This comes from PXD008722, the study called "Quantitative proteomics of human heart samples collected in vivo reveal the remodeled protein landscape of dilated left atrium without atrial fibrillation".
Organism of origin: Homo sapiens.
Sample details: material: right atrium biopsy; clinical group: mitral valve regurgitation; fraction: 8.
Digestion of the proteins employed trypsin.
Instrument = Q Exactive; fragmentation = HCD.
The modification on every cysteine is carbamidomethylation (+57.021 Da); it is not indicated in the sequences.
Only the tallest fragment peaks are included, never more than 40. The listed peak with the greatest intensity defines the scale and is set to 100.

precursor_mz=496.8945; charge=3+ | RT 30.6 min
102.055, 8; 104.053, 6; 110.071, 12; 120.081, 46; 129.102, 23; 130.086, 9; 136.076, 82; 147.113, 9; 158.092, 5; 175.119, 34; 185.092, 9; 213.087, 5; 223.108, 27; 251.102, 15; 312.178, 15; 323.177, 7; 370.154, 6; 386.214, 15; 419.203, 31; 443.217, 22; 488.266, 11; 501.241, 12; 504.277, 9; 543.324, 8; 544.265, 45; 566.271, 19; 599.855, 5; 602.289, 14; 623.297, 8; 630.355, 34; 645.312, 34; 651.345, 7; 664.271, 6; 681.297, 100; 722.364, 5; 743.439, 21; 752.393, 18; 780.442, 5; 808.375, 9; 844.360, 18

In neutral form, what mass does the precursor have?
Take the m/z, subtract 1.00728, multiply what remains by 3, and you get 1487.662 Da.

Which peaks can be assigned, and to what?
175.119 is y(1) +R, 312.178 is y(2) +H, 443.217 is y(3) +M, 544.265 is y(4) +T, 645.312 is y(5) +T, 808.375 is y(6) +Y, 419.203 is b(3) +RFD, 566.271 is b(4) +F, 681.297 is b(5) +D, 844.360 is b(6) +Y, 158.092 is y(1)-NH3, 664.271 is b(5)-NH3, 370.154 is TMH internal, 104.053 is Imm-M, 110.071 is Imm-H, 120.081 is Imm-F, 136.076 is Imm-Y

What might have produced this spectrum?
RFDFDYTTMHR (prob. 99%)

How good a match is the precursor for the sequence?
m/z calculated: 496.8945. Resulting error: +0.1 ppm.

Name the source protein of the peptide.
Ubiquitin carboxyl-terminal hydrolase 47 (USP47, Q96K76), residues 392 to 402.